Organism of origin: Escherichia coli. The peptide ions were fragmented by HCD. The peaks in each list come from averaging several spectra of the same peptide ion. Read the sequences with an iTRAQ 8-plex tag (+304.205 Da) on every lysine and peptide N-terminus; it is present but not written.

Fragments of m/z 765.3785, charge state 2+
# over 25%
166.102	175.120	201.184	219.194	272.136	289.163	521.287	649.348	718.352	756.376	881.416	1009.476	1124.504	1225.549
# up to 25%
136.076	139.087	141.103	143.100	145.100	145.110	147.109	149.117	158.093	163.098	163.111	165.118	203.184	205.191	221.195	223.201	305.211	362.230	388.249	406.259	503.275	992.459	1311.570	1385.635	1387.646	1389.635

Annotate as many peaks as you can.
ion	m/z
Y immonium	136.076
y1-NH3	158.093
y1	175.120
y2-NH3	272.136
y2	289.163
intact tag	305.211
b1	406.259
b2-H2O	503.275
b2	521.287
b3	649.348
y7	718.352
precursor-H2O++	756.376
y8	881.416
y9	1009.476
y10	1124.504

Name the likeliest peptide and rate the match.
TDQYGGSVENR (99%)

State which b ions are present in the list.
b1, b2 and b3.

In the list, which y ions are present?
y1, y2, y7, y8, y9 and y10.